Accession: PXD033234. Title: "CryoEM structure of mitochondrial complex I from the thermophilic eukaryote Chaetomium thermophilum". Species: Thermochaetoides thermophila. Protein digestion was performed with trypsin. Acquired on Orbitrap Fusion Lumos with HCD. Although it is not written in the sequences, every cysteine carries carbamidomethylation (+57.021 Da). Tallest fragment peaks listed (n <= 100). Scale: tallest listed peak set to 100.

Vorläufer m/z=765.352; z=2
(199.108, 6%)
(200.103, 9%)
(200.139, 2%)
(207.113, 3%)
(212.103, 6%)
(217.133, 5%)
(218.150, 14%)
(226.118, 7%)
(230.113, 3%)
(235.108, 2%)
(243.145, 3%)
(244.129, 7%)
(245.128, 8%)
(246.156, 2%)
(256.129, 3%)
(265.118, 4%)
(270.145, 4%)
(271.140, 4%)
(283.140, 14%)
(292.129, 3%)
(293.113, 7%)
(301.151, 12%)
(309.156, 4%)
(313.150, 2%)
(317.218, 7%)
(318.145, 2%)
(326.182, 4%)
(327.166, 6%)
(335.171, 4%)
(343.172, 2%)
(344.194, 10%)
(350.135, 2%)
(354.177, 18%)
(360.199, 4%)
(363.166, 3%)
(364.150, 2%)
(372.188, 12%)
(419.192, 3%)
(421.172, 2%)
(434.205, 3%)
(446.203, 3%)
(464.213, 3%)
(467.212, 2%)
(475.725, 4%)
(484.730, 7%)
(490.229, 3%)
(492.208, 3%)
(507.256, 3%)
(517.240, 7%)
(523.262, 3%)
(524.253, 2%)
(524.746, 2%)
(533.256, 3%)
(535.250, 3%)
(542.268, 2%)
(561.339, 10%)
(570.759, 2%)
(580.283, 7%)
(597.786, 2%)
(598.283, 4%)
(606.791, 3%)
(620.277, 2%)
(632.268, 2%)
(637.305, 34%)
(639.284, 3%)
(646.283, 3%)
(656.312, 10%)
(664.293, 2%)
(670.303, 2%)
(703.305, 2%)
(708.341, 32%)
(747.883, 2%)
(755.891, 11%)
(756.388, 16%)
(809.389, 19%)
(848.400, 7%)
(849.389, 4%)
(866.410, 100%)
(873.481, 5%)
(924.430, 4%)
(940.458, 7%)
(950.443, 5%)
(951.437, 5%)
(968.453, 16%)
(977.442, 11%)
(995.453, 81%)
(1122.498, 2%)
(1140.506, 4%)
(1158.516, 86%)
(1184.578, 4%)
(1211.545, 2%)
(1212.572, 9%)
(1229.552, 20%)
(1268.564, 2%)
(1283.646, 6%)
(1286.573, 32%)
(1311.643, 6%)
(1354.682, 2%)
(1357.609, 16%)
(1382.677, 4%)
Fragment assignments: 246.156 y2, 360.199 y3, 523.262 y4, 580.283 y5, 637.305 y6, 708.341 y7, 809.389 y8, 866.410 y9, 995.453 y10, 1158.516 y11, 1229.552 y12, 1286.573 y13, 1357.609 y14, 244.129 b3, 301.151 b4, 372.188 b5, 535.250 b6, 664.293 b7, 343.172 y3-NH3, 620.277 y6-NH3, 848.400 y9-H2O, 849.389 y9-NH3, 977.442 y10-H2O, 1140.506 y11-H2O, 570.759 y11-H2O++, 1211.545 y12-H2O, 1268.564 y13-H2O, 670.303 y14-H2O++, 226.118 b3-H2O, 283.140 b4-H2O, 354.177 b5-H2O, 517.240 b6-H2O, 646.283 b7-H2O, 703.305 b8-H2O, 344.194 a5, 507.256 a6, 200.103 int(AAG), 207.113 int(AY-CO), 212.103 int(GTA-H2O), 230.113 int(GTA), 235.108 int(AY), 265.118 int(YE-CO), 271.140 int(AAGA), 292.129 int(GAY), 293.113 int(YE), 350.135 int(YEG), 363.166 int(AGAY), 364.150 int(AYE), 421.172 int(GAYE)
Matches:
  TAAGAYEGTAGGYNAR (99%)
Calculated mass: 1528.6906 Da; Intensity explained: 71%; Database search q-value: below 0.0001; Taxon: Chaetomium thermophilum; Measured neutral mass: 1528.689 Da; Stretches of unproven order: T1-A2, A15-R16